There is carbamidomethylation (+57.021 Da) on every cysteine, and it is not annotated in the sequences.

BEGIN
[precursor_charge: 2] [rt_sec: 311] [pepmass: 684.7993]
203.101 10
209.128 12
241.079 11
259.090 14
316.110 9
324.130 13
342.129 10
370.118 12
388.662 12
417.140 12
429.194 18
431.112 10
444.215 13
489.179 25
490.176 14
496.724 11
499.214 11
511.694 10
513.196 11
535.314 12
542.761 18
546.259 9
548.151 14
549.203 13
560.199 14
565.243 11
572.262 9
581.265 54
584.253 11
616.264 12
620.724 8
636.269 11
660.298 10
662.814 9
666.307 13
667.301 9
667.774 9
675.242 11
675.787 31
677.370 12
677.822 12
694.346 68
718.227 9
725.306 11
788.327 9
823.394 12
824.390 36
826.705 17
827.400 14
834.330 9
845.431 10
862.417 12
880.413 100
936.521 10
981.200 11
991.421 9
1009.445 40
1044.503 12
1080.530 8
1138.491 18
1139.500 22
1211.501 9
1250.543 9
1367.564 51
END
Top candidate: TEEEGEINYER
Est. probability: 0.99
Elemental formula: C56H85N15O25 | Matched intensity: 41% | Organism: Mus musculus | Order not fixed by the main ion series: T1-E2, N8-R11
Peak identities:
581.265 → y4
694.346 → y5
823.394 → y6
880.413 → y7
1009.445 → y8
1138.491 → y9
489.179 → b4
675.242 → b6
788.327 → b7
342.129 → b3-H2O
203.101 → a2
675.787 → parent-H2O++
316.110 → EEG internal
429.194 → EGEI internal
1139.500 → y9 iso1

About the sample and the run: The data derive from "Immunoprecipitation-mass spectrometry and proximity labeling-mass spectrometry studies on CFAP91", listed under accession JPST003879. The sample was prepared from Mus musculus. Digested with trypsin.